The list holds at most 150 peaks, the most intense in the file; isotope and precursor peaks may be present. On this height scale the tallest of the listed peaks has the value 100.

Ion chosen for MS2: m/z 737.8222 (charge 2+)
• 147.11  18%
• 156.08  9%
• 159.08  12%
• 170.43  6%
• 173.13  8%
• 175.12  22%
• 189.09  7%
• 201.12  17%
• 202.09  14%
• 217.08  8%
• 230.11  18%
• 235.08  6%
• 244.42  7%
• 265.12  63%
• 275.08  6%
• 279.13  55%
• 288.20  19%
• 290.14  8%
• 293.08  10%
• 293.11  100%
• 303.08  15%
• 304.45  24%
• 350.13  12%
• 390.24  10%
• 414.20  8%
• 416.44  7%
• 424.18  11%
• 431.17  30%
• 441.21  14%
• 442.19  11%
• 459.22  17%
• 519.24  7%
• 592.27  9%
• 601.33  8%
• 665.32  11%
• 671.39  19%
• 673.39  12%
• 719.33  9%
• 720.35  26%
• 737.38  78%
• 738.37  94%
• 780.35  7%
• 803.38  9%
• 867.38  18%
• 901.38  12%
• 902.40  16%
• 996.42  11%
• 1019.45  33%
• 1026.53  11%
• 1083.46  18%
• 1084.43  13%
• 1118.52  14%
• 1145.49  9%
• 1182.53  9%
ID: YEVSESDQM(ox)SGVK (confidence 0.99)
Mods: oxidation on M9
Theoretical neutral mass: 1473.6293 Da
Error: +0.3 ppm
Matched intensity: 26%
Backbone bonds with an ion: 7 of 12
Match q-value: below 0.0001
Source protein: Zinc finger protein 770 (ZNF770, Q6IQ21)
Species: Homo sapiens
Precursor neutral mass: 1473.630 Da
Stretches of unproven order: Y1-E2, S4-E5, Q8-M9, S10-V12
Assigned peaks: b2+ at 293.11, a2+ at 265.12, y8+ at 867.38, y10+ at 1083.46, y1+ at 147.11, y6+ at 665.32, y4+ at 390.24, y11+ at 1182.53, y6-CH4SO+ at 601.33, y7+ at 780.35

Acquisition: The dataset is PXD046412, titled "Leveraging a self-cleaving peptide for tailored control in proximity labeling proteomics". Sample source (organism): Homo sapiens. Sample conditions: material: cells; extract: streptavidin pull-down of biotinylated proteins. Digest: trypsin. Which instrument? Q Exactive HF. Note that fragments of known charge are reported as if singly charged.